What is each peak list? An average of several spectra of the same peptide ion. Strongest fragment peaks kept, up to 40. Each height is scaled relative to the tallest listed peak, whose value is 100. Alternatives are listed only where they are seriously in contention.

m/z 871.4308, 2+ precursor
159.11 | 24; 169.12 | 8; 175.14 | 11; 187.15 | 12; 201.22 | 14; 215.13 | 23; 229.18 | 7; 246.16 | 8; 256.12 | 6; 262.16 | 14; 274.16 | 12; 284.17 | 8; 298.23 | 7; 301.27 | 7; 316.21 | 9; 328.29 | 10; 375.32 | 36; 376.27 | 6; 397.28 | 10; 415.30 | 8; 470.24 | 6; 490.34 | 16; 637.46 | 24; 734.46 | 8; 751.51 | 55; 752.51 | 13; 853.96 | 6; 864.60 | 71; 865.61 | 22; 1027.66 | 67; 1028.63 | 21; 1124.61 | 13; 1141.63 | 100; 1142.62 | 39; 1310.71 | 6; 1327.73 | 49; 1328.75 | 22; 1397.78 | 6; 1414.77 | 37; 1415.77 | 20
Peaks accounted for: 1141.63 is y9, 864.60 is y7, 1027.66 is y8, 751.51 is y6, 1327.73 is y10, 1142.62 is y9 M+1, 1414.77 is y11, 375.32 is y3, 637.46 is y5, 159.11 is imm(W), 215.13 is b2, 865.61 is y7 M+1, 1328.75 is y10 M+1, 1028.63 is y8 M+1, 1415.77 is y11 M+1, 490.34 is y4, 262.16 is y2, 1124.61 is y9-NH3, 752.51 is y6 M+1, 187.15 is a2, 175.14 is y1, 397.28 is b4-H2O, 328.29 is b3, 734.46 is y6-NH3, 415.30 is b4, 1397.78 is y11-NH3, 1310.71 is y10-NH3, 376.27 is y3 M+1
Best candidate: VDLSWNYLNFDLSR
Posterior probability: 99%
Modified residues: none
Formula: C80H116N20O24
Monoisotopic mass: 1740.8471 Da
Share of listed intensity explained: 88%
Cleavages seen: 12 of 13
Residues whose order the peaks leave open: V1-D2

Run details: Material from Zea mays was analysed. Fragmentation | HCD. MS2 resolution: low (0.5 m/z tolerance).